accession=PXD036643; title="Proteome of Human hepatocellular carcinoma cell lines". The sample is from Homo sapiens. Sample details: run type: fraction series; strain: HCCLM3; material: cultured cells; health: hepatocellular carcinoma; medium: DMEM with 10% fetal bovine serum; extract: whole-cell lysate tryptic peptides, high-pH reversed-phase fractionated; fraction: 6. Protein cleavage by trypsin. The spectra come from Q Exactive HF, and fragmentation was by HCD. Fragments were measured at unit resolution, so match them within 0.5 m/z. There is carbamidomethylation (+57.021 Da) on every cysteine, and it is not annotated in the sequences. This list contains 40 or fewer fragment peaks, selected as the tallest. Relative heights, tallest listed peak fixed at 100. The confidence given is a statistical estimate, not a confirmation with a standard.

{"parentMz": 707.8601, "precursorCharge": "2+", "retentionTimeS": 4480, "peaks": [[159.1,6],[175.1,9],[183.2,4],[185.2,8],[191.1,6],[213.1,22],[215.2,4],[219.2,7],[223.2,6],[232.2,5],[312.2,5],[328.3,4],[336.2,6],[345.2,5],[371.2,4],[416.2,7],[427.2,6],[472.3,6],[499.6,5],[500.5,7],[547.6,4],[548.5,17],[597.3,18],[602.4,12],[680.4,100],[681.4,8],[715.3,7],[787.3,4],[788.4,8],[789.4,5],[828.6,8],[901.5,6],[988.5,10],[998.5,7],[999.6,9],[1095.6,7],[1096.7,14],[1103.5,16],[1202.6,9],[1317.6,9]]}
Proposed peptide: PDVDCLLWAIGR (very strong, 99%)
Modified residues: only the fixed ones; Molecular formula: C63H99N17O18S; Calculated mass: 1413.7075 Da; Precursor mass error: -1.3 ppm; Precursor neutral mass: 1413.706 Da; Specificity: one end was not made by the enzyme; Residues whose order the peaks leave open: none
Fragment ions:
- 175.1: y1
- 232.2: y2
- 345.2: y3
- 416.2: y4
- 602.4: y5
- 715.3: y6
- 828.6: y7
- 988.5: y8
- 1103.5: y9
- 1202.6: y10
- 1317.6: y11
- 213.1: b2
- 312.2: b3
- 427.2: b4
- 999.6: b8
- 215.2: y2-NH3
- 328.3: y3-NH3
- 185.2: a2
- 159.1: immonium W